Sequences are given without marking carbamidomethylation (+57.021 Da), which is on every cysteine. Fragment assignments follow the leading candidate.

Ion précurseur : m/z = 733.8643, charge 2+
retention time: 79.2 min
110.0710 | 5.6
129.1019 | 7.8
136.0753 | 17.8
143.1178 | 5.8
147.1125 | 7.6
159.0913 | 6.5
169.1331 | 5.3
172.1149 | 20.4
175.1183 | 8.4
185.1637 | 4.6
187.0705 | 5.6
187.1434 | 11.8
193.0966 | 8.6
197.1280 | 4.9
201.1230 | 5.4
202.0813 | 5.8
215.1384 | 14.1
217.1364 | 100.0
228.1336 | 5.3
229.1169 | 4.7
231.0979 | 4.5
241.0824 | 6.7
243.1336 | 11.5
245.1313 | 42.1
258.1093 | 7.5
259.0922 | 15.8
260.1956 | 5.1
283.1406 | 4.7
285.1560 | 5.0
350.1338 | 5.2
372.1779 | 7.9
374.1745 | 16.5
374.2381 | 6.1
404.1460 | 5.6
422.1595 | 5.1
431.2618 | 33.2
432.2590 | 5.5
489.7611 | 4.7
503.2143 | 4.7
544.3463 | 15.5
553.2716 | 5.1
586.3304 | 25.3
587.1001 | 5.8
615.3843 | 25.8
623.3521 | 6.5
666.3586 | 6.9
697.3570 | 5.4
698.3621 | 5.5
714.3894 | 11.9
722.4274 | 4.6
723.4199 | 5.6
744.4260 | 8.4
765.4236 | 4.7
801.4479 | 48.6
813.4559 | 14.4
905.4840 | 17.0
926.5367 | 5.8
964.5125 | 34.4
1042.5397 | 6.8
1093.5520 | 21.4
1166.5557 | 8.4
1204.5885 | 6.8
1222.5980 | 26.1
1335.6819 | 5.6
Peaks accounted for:
  217.14 a2
  801.45 y8
  245.13 b2
  964.51 y9
  431.26 y4
  1222.60 y11
  615.38 y6
  1093.55 y10
  136.08 imm. Y
  374.17 b3
  259.09 internal EE
  544.35 y5
  215.14 internal LE-CO
  243.13 internal LE
  744.43 y7
  372.18 internal LEE
  129.10 y1-H2O
  147.11 y1
  258.11 internal GEA
  1204.59 y11-H2O
  241.08 internal EE-H2O
  374.24 y3
  1335.68 y12
  404.15 internal EEY-H2O
  187.07 internal GE
  228.13 internal NL
  350.13 internal EYG
  260.20 y2
  422.16 internal EEY
  285.16 internal LGN
  503.21 b4
  231.10 internal EE-CO
Assignment: MLEEYGEALGNLK (99%)
Mods: none; Molecular formula: C64H103N15O22S; Theoretical neutral mass: 1465.7123 Da; Explained intensity: 68%; Cleavages seen: 12 of 12; Residues whose order the peaks leave open: none

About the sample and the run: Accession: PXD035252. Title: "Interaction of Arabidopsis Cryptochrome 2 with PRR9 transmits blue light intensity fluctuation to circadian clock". Species of origin: Arabidopsis thaliana. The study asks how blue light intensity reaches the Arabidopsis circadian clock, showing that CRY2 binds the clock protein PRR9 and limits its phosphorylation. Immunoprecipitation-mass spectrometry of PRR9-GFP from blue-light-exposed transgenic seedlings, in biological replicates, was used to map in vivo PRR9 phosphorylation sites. Experimental condition: genotype: PRR9:PRR9-GFP transgenic; material: seedlings; treatment: blue light 40 µmol m-2 s-1; time: 5 h blue light from ZT0 (ZT5); medium: MS medium with 3% sucrose; extract: GFP-Trap immunoprecipitation of PRR9-GFP, on-bead trypsin digest. Digestion was done with trypsin. The mass spectrometer used was Orbitrap Fusion Lumos, with HCD as the fragmentation method.